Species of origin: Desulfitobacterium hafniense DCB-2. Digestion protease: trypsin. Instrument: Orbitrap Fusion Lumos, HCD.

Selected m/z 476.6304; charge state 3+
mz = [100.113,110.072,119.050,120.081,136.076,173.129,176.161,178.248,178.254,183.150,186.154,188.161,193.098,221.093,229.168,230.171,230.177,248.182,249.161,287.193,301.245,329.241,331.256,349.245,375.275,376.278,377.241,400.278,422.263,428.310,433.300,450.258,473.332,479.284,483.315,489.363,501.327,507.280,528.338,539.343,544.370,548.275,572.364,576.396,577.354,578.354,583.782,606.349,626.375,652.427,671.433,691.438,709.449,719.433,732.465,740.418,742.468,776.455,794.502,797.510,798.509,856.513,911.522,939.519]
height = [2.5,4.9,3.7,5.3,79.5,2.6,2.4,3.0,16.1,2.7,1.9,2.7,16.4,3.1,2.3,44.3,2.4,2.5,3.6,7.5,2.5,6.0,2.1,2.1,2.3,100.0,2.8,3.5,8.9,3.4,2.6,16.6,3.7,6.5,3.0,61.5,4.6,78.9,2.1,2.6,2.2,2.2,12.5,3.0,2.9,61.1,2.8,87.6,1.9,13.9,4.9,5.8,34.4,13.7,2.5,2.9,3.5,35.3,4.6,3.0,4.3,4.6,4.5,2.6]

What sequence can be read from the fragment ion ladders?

Charge 3+ and m/z 476.6304 put the neutral mass of the precursor at 1426.869 Da.

The y series is read from the C-terminus and starts from water plus a proton (19.018):
y1 376.278: +357.260 = K(+229.16)
y2 489.363: +113.085 = L/I
y3 652.427: +163.064 = Y
y4 709.449: +57.022 = G
The gap from the last y ion to the whole peptide (MH+) is 718.43, which corresponds to a stretch of undetermined residues

Start at 1.007 (a proton) and follow the b series from the N-terminus:
b1 287.193: +286.186 = G with the terminal +229.16
b2 450.258: +163.065 = Y
b3 507.280: +57.022 = G
b4 606.349: +99.069 = V
b5 719.433: +113.084 = L/I
b6 776.455: +57.022 = G
b7 939.519: +163.064 = Y
The gap from the last b ion to the whole peptide (MH+, less water) is 470.35, which corresponds to a gap consistent with K(+229.16) + L/I

The sequence assigned to this spectrum is [TMT6plex]-GYGVIGYLK[TMT6plex], and its computed mass is 1426.859 Da. The mass differences alone cannot distinguish L from I.

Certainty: high, 99%
Fragment ions: 136.076 imm. Y, 193.098 internal-YG-CO, 221.093 internal-YG, 230.171 tag ion, 287.193 b1, 376.278 y1, 422.263 a2, 450.258 b2, 479.284 a3, 489.363 y2, 507.280 b3, 578.354 a4, 606.349 b4, 652.427 y3, 691.438 y4-H2O, 709.449 y4, 719.433 b5, 776.455 b6, 911.522 a7, 939.519 b7